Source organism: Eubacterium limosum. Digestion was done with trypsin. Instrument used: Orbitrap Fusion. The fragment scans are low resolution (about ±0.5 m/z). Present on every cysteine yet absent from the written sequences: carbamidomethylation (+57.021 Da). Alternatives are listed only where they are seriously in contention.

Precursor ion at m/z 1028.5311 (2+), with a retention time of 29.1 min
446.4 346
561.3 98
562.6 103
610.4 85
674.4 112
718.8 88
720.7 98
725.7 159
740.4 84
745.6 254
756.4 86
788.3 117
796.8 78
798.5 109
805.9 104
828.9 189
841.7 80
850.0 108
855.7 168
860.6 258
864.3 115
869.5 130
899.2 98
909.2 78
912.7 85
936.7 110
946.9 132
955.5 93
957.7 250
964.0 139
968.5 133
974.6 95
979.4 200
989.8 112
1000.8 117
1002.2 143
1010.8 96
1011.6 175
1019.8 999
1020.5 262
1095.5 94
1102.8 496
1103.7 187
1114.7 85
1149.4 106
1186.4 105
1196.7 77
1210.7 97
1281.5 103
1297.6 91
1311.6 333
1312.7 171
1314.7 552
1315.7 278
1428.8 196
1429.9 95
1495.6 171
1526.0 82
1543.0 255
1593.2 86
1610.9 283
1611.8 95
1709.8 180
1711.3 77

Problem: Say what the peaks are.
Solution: {"446.4": "y4", "561.3": "y5", "674.4": "y6", "745.6": "y7", "860.6": "y8", "974.6": "y9", "1102.8": "y10", "1314.7": "y12", "1428.8": "y13", "1543.0": "y14", "864.3": "y16++", "1196.7": "b11", "1311.6": "b12", "1610.9": "b15", "1709.8": "b16", "610.4": "b6-H2O", "1019.8": "parent-H2O++", "1103.7": "y10 M+1", "1312.7": "b12 M+1", "1315.7": "y12 M+1", "1429.9": "y13 M+1", "1611.8": "b15 M+1"}

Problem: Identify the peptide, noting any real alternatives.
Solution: ESIALNNPDKNDALDVLSK (99%)

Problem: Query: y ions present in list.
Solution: y4, y5, y6, y7, y8, y9, y10, y12, y13, y14 and y16.